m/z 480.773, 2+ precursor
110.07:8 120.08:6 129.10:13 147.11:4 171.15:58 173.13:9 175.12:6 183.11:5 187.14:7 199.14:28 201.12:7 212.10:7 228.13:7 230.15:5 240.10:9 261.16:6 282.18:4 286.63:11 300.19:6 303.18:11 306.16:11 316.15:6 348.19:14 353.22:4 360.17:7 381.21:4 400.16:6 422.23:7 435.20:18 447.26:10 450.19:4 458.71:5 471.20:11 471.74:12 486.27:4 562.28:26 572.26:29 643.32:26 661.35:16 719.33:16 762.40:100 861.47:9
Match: VVTVDVSNK
Confidence in the match: 99%
Modified residues: none
Cleavages seen: 8 of 8
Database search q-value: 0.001
Order not fixed by the main ion series: none
Interpreted peaks: 147.11: y1+ | 261.16: y2+ | 348.19: y3+ | 447.26: y4+ | 562.28: y5+ | 661.35: y6+ | 762.40: y7+ | 861.47: y8+ | 199.14: b2+ | 300.19: b3+ | 129.10: y1-H2O+ | 422.23: y8-H2O++ | 282.18: b3-H2O+ | 171.15: a2+ | 316.15: int(TVD)

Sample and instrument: The sample is from Paramecium triaurelia. Proteins were proteolysed with trypsin. MS/MS acquired on LTQ Orbitrap Elite.